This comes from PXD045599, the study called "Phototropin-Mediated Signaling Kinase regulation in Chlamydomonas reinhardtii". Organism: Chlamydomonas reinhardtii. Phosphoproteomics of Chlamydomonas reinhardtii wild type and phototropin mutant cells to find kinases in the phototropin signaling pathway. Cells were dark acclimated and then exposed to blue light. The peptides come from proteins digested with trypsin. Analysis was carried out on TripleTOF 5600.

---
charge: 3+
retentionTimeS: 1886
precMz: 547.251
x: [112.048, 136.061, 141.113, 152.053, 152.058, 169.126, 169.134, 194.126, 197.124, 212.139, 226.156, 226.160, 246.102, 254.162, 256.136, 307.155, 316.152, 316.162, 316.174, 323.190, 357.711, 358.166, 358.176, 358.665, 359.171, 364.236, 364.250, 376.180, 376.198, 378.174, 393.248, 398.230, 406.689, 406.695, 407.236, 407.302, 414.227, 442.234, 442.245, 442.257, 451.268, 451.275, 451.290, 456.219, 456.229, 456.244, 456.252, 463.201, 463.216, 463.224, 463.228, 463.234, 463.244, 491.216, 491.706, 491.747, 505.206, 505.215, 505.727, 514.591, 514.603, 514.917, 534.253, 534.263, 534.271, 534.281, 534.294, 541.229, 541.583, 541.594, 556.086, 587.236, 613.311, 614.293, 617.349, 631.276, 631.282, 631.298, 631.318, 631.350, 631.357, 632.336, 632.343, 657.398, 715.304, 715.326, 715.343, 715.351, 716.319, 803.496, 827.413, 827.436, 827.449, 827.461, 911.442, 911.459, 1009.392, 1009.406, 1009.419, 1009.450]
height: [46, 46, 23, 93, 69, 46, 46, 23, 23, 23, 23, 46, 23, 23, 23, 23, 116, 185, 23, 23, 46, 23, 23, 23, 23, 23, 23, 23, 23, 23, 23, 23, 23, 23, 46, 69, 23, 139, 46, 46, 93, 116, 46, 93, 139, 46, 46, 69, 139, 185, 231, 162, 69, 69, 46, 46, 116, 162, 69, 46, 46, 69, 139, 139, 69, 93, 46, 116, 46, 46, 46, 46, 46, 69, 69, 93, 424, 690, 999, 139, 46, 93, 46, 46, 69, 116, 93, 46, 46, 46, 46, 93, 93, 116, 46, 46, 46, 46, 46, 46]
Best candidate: KPRS[Phospho]PS[Phospho]PVPASGSGR
Match confidence: 99%
Modified residues: phosphorylation on S4 and phosphorylation on S6 | Chemical formula: C62H108N22O26P2 | Share of listed intensity explained: 31% | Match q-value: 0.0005 | Observed mass: 1638.731 Da
Peak annotations: [(226.156, "b2"), (307.155, "y7-H2O 2+"), (316.162, "y7 2+"), (358.166, "b6-H3PO4 2+"), (359.171, "y4-NH3"), (364.250, "b3-H2O"), (376.198, "y4"), (406.695, "b7-H3PO4 2+"), (414.227, "y9 2+"), (451.275, "b4-H3PO4"), (456.229, "b8-H3PO4 2+"), (463.224, "y5"), (505.215, "b8 2+"), (514.591, "precursor-H3PO4 3+"), (534.263, "y6"), (541.583, "precursor-NH3 3+"), (613.311, "y7-H2O"), (614.293, "y7-NH3"), (631.318, "y7"), (715.326, "b6-H3PO4"), (827.436, "y9"), (911.442, "b8-H3PO4"), (1009.419, "b8")]